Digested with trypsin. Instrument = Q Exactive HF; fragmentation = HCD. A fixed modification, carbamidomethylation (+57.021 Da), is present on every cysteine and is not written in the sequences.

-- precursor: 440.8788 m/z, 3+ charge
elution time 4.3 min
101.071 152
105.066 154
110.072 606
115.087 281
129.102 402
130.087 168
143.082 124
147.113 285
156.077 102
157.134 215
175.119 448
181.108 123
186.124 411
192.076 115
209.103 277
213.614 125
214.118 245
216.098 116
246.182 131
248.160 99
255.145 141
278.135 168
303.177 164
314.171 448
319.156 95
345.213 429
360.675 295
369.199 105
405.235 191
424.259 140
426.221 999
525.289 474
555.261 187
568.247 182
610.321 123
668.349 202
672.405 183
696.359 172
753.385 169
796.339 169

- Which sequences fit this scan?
  1. SQQHSPMVGGHR: 99%

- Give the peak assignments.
  * 175.12 = y_1
* 369.20 = y_3
* 426.22 = y_4
* 213.61 = y_4^2
* 525.29 = y_5
* 753.39 = y_7
* 216.10 = b_2
* 568.25 = b_5
* 796.34 = b_7
* 214.12 = int(VGG)
* 101.07 = Imm-Q
* 110.07 = Imm-H